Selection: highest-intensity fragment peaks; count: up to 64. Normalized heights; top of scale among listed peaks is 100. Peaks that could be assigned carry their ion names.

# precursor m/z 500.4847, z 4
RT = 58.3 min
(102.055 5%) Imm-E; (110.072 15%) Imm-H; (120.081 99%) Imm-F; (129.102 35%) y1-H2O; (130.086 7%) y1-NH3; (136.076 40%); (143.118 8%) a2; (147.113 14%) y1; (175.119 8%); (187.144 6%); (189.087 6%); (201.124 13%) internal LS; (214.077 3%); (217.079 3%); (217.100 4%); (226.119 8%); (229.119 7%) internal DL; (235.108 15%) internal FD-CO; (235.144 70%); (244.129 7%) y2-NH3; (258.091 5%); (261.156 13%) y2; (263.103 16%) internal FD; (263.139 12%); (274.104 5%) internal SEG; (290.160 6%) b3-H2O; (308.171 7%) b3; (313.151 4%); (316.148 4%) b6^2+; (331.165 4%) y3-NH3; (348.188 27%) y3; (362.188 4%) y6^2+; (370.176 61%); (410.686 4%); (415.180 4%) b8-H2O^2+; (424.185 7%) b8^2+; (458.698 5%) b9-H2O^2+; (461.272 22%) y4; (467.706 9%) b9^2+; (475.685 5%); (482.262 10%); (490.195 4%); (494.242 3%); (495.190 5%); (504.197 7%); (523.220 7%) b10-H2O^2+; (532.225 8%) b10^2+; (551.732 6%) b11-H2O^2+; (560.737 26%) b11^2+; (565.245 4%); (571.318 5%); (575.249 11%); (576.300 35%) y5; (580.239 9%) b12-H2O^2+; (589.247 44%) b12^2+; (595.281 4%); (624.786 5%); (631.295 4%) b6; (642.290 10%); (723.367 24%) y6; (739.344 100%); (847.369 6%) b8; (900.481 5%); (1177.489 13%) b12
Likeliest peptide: GIHGEHSESEGGVFDLSNK
Assignment confidence: near certain
Mods: none
Molecular formula: C84H127N25O32
Explained intensity: 57%
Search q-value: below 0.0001
From protein: Arginine kinase (DPMN_045310, A0A9D4I1A3)
Residues: 715-733
Measured neutral mass: 1997.910 Da

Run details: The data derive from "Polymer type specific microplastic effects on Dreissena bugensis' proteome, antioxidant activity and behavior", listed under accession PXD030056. The biological source of the sample is Dreissena rostriformis bugensis. Enzyme: trypsin. MS used: Q Exactive HF-X.